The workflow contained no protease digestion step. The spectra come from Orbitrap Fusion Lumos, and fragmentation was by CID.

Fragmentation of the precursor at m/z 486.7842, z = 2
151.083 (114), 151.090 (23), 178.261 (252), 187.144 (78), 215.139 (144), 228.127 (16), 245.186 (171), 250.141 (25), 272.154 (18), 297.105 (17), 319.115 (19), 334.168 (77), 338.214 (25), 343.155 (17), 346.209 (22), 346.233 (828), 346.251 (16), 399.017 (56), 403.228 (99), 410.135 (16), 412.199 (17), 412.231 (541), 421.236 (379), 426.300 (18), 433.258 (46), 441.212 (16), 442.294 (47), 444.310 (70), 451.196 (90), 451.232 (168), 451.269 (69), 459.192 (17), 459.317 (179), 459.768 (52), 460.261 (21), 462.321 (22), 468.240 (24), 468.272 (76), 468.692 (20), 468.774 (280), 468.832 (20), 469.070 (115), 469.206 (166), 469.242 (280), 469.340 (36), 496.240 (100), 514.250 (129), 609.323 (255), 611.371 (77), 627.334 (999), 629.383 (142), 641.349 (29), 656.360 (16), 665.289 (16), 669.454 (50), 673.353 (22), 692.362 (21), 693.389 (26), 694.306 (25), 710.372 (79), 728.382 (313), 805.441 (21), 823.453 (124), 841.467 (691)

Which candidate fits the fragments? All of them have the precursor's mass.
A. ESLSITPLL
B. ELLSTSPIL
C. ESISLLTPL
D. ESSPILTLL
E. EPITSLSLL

D fits best. Matching the b and y ions to the spectrum gives 3 for A, 3 for B, 1 for C, 8 for D and 4 for E.

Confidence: firm
Annotation:
245.186,y2
346.233,y3
459.317,y4
669.454,y6
514.250,b5
627.334,b6
728.382,b7
841.467,b8
496.240,b5-H2O
609.323,b6-H2O
710.372,b7-H2O
823.453,b8-H2O
187.144,int(LT-CO)
215.139,int(LT)